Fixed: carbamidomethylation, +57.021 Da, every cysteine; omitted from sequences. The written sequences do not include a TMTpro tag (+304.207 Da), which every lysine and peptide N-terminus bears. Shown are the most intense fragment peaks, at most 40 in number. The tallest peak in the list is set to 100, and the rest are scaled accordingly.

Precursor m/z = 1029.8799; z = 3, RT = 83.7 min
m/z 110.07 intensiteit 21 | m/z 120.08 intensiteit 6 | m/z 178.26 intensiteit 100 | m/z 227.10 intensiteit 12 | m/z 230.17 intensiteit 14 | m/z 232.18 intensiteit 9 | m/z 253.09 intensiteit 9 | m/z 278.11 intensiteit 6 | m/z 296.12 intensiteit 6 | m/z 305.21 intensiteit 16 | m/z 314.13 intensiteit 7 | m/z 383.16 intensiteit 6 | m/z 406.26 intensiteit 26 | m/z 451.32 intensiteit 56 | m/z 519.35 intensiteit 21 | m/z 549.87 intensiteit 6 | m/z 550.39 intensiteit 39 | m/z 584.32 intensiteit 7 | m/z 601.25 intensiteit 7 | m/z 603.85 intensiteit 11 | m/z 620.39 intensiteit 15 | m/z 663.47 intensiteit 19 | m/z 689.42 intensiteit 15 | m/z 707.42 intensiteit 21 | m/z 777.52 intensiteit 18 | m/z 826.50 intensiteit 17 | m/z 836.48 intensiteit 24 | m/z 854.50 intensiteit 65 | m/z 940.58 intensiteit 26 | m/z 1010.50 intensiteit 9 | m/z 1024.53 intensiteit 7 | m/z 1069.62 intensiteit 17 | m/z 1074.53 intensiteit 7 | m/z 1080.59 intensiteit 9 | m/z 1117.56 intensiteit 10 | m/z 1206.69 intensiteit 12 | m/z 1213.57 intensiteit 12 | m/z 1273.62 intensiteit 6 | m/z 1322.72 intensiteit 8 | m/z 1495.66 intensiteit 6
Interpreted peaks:
854.50 b5+
451.32 y1+
550.39 y2+
940.58 y5+
406.26 b1+
836.48 b5-H2O+
519.35 b2+
110.07 imm(H)
707.42 b4+
663.47 y3+
777.52 y4+
1069.62 y6+
826.50 a5+
305.21 cleaved tag
689.42 b4-H2O+
620.39 b3+
227.10 int. PE
1206.69 y7+
603.85 y7++
1117.56 y17++
253.09 int. DH
1080.59 b7+
1074.53 b17++
314.13 int. PES
601.25 int. PESSAE
278.11 int. YN
120.08 imm(F)
296.12 int. PES-H2O
Top hit: TLTSFPESSAEQALDHEYNLVK [99%]
Elemental formula: C125[13C]14H217N29[15N]4O45
Explained intensity: 73%
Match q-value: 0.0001
Source protein: Cardiomyopathy-associated protein 5 (Cmya5, Q70KF4)
Location: 2763-2784
Taxon: Mus musculus
Precursor neutral mass: 3086.618 Da
Residues the ladder does not order: P6-E7, S8-D15

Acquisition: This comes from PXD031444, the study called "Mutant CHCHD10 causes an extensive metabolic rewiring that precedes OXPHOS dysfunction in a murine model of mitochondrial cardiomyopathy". The biological material was derived from Mus musculus. The sample: material: heart. The proteins underwent trypsin digestion. The peptide ions were fragmented by HCD; the mass spectrometer was Orbitrap Fusion Lumos.